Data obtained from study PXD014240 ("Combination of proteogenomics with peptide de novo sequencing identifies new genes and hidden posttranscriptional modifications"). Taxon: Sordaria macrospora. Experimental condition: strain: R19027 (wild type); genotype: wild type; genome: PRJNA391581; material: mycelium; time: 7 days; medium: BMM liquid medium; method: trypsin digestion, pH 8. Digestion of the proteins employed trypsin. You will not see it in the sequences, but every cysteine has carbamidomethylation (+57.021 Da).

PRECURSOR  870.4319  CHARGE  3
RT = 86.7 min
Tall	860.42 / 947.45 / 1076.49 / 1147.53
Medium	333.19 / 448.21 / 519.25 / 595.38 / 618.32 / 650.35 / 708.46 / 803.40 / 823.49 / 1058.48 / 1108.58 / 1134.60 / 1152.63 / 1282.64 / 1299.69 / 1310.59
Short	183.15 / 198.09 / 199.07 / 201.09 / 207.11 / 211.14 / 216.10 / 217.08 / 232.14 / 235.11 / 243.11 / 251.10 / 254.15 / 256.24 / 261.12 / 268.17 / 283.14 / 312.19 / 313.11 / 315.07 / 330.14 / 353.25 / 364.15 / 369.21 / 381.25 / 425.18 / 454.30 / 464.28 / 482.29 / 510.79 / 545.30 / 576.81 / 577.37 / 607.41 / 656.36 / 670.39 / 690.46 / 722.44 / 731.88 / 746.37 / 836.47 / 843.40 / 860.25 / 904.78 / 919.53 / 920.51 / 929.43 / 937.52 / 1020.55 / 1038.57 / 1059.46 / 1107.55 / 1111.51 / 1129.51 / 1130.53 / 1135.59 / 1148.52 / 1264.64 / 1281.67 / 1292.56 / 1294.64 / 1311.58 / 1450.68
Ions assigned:
* 183.15 = PL-CO internal
* 199.07 = ES-H2O internal
* 201.09 = AE internal
* 207.11 = YA-CO internal
* 211.14 = PL internal
* 216.10 = y4-NH3^2
* 217.08 = ES internal
* 232.14 = y2
* 235.11 = YA internal
* 243.11 = GGQ internal
* 268.17 = PLG internal
* 312.19 = b3
* 330.14 = NTN internal
* 333.19 = y3
* 364.15 = YAE internal
* 369.21 = b4
* 381.25 = PLGL internal
* 425.18 = NFY internal
* 448.21 = y4
* 454.30 = a5
* 464.28 = b5-H2O
* 482.29 = b5
* 519.25 = y5
* 577.37 = b6-H2O
* 595.38 = b6
* 618.32 = y6
* 690.46 = b7-H2O
* 708.46 = b7
* 746.37 = y7
* 803.40 = y8
* 823.49 = b8
* 843.40 = y9-NH3
* 860.42 = y9
* 919.53 = b9-H2O
* 920.51 = b9-NH3
* 929.43 = y10-H2O
* 937.52 = b9
* 947.45 = y10
* 1038.57 = b10
* 1058.48 = y11-H2O
* 1059.46 = y11-NH3
* 1076.49 = y11
* 1129.51 = y12-H2O
* 1134.60 = b11-H2O
* 1135.59 = b11-NH3
* 1147.53 = y12
* 1152.63 = b11
* 1281.67 = b12-H2O
* 1282.64 = b12-NH3
* 1299.69 = b12
* 1310.59 = y13
Peptide call: TPLGLLLDNTNFYAESGGQVADTGR
Estimated probability: 0.98
Other contenders: none in contention
Elemental formula: C113H177N31O40 | Error: -1.2 ppm | Backbone bonds with an ion: 21 of 24 | Protein: Alanine--tRNA ligase (ALA1, A0A8S8ZG11) | Precursor neutral mass: 2608.274 Da | Residues the ladder does not order: T1-L3, G24-R25